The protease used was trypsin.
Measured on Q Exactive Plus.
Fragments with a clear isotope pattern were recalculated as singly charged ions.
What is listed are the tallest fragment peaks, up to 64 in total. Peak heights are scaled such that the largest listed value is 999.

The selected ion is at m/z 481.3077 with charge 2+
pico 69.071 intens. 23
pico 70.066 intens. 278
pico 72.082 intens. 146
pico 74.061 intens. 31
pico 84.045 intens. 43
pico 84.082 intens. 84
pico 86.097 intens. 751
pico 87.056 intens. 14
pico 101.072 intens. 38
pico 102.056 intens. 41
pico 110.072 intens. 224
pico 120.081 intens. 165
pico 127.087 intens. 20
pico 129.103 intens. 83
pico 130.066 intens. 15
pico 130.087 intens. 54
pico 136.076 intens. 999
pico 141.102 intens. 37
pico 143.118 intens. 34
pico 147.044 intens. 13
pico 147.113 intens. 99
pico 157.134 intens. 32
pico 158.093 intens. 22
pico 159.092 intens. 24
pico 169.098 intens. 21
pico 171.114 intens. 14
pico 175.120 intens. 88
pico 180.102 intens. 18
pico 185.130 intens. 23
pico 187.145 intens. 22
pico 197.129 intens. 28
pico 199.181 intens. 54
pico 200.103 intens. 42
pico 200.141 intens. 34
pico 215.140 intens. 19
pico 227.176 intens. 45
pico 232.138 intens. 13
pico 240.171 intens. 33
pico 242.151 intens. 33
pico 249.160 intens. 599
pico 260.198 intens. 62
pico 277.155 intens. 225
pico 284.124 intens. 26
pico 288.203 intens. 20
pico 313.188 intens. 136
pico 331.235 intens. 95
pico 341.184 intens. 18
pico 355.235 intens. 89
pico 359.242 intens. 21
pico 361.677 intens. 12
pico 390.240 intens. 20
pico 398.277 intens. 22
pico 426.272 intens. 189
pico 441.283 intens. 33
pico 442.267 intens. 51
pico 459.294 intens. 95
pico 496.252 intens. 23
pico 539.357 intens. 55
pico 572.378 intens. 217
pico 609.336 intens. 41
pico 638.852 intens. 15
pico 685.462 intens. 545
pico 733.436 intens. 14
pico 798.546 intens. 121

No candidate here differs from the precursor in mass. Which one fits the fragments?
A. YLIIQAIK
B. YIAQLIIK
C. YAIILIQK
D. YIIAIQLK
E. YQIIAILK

Option A. Ion matches (b and y): 9 for A, 5 for B, 2 for C, 7 for D and 3 for E.

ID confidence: 99%
What each peak is:
- 84.05: imm(Q-17)
- 84.08: imm(K-17)
- 86.10: imm(L/I)
- 101.07: imm(Q)
- 129.10: y(1)-18
- 130.09: y(1)-17
- 136.08: imm(Y)
- 147.11: y(1)
- 157.13: internal AI-28
- 185.13: internal AI
- 199.18: internal LI-28
- 200.10: internal QA
- 227.18: internal LI
- 242.15: internal IQ
- 249.16: a(2)
- 260.20: y(2)
- 277.16: b(2)
- 313.19: internal IQA
- 331.24: y(3)
- 355.24: internal IIQ
- 390.24: b(3)
- 426.27: internal IIQA
- 441.28: y(4)-18
- 442.27: y(4)-17
- 459.29: y(4)
- 572.38: y(5)
- 685.46: y(6)
- 798.55: y(7)